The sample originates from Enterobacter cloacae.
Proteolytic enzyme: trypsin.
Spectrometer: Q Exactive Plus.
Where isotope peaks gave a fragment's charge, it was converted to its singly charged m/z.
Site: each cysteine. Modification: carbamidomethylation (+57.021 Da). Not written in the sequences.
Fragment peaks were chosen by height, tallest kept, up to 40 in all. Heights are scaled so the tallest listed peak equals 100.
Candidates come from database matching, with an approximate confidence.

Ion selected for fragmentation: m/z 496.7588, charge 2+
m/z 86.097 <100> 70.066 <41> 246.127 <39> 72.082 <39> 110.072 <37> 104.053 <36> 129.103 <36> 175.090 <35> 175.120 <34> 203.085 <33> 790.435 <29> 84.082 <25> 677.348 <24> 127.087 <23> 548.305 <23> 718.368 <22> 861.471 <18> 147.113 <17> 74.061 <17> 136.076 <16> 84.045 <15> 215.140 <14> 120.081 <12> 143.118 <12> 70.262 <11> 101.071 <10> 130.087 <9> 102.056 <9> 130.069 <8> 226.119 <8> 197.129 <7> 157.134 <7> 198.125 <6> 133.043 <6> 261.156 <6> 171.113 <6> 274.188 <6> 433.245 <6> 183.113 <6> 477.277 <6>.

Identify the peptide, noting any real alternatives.
MALEATQTK, probability 99%

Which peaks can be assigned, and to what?
immonium T at 74.061 | immonium E-H2O at 84.045 | immonium K-NH3 at 84.082 | immonium L/I at 86.097 | immonium Q at 101.071 | immonium E at 102.056 | immonium M at 104.053 | y1-H2O+ at 129.103 | y1-NH3+ at 130.087 | y1+ at 147.113 | a2+ at 175.090 | b2+ at 203.085 | y5+ at 548.305 | y6+ at 677.348 | y7+ at 790.435 | y8+ at 861.471